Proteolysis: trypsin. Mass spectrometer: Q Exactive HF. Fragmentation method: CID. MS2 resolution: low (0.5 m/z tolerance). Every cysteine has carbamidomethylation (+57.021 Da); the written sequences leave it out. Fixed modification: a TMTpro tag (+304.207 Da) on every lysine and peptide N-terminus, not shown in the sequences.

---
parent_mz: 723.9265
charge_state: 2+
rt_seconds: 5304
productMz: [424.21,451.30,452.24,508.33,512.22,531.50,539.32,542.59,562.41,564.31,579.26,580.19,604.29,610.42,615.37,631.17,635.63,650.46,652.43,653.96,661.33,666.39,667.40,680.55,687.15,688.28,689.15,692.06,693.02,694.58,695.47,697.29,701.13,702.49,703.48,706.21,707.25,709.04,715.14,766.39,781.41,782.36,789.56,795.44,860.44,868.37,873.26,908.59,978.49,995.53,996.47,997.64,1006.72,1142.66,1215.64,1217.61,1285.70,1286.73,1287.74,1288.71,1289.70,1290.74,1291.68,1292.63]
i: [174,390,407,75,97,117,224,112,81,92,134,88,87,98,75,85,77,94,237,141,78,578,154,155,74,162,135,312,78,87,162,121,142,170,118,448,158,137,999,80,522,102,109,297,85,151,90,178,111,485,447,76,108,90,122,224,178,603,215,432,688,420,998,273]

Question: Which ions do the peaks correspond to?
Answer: 451.30 y1 +K; 579.26 y2 +Q; 666.39 y3 +S; 795.44 y4 +E; 908.59 y5 +L; 995.53 y6 +S; 452.24 b1 +F; 539.32 b2 +S; 652.43 b3 +L; 781.41 b4 +E; 868.37 b5 +S; 424.21 a1; 978.49 b6-H2O or y6-NH3; 715.14 prec-H2O++; 667.40 y3 M+1; 782.36 b4 M+1

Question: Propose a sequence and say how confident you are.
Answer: FSLESQK
Certainty: 0.99

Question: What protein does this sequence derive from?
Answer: Centromere protein F (CENPF, P49454), residues 837 to 843; number of other genes with the same peptide: 1.

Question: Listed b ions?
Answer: b1, b2, b3, b4 and b5.

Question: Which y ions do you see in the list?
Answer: y1, y2, y3, y4, y5 and y6.